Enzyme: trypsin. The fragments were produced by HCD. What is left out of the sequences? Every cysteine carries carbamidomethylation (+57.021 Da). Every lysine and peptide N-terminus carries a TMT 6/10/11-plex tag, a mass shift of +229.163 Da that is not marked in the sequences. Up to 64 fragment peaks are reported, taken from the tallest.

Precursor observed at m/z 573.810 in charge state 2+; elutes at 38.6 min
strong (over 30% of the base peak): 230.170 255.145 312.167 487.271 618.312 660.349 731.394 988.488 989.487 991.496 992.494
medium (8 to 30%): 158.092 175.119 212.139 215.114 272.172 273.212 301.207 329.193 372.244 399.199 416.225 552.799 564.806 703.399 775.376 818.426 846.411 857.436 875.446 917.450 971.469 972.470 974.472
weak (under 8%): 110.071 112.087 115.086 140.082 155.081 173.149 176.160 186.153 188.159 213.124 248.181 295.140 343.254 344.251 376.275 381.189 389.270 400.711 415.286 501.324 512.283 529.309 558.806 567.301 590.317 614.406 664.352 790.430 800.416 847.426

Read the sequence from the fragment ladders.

The precursor is at m/z 573.810, its charge is 2+, and its neutral mass is 1145.605 Da.

Reading from the C-terminal end, the y series starts at water plus a proton (19.018):
y1 175.119: +156.101 = R
y2 272.172: +97.053 = P
y3 329.193: +57.021 = G
y4 416.225: +87.032 = S
y5 529.309: +113.084 = L/I
y6 660.349: +131.040 = M
y7 775.376: +115.027 = D
y8 846.411: +71.035 = A
From: last y ion; to: whole peptide (MH+); difference: 300.20 = A with the terminal +229.16

b series, read from the N-terminus, starting from a proton (1.007):
b1 301.207: +300.200 = A with the terminal +229.16
b2 372.244: +71.037 = A
b3 487.271: +115.027 = D
b4 618.312: +131.041 = M
b5 731.394: +113.082 = L/I
b6 818.426: +87.032 = S
b7 875.446: +57.020 = G
Gap between the last b ion and the whole peptide (MH+, less water): 253.16 = a mass that would fit P + R

Matched to AADMLSGPR, 1145.607 Da calc. The steps do not tell L from I, so the letters chosen there are not shown by the ladders.

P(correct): 99%
Identified fragments:
Imm-R-NH3 112.087
int(GP) 155.081
y_1-NH3 158.092
y_1 175.119
whole tag 230.170
y_2-NH3 255.145
y_2 272.172
a_1 273.212
b_1 301.207
y_3-NH3 312.167
y_3 329.193
a_2 344.251
b_2 372.244
y_4-NH3 399.199
y_4 416.225
b_3 487.271
y_5-NH3 512.283
y_5 529.309
prec-H2O²⁺ 564.806
a_4 590.317
b_4 618.312
y_6 660.349
a_5 703.399
b_5 731.394
y_7 775.376
a_6 790.430
b_6-H2O 800.416
b_6 818.426
y_8 846.411
b_7-H2O 857.436
b_7 875.446